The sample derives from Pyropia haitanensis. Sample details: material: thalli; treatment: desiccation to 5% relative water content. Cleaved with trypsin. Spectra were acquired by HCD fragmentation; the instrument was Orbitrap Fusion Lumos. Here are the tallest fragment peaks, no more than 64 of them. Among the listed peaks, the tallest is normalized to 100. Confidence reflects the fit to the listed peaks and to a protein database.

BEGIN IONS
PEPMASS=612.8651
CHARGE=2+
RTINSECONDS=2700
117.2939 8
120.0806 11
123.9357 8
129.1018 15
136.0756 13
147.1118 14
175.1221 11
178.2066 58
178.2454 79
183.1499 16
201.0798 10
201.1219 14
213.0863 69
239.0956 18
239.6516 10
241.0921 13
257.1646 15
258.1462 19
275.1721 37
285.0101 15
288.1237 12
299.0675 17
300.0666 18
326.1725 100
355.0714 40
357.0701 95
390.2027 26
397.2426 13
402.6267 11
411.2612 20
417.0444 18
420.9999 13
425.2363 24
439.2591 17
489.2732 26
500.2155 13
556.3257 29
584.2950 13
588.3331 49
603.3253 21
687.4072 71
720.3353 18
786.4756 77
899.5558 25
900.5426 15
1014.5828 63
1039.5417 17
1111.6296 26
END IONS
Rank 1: LPDIVVVVDQK
Reliability: firm
Modifications: none; Chemical formula: C56H97N13O17; Calculated monoisotopic mass: 1223.7125 Da; Precursor error: +2.5 ppm; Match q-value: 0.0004; Order not fixed by the main ion series: none
Ions assigned:
ion	m/z
y1-H2O	129.1018
y1	147.1118
a2	183.1499
int(PD)	213.0863
y2-NH3	258.1462
y2	275.1721
b3	326.1725
y3	390.2027
a4	411.2612
b4	439.2591
y4	489.2732
y10++	556.3257
y5	588.3331
y6	687.4072
y7	786.4756
y8	899.5558
y9	1014.5828
y10	1111.6296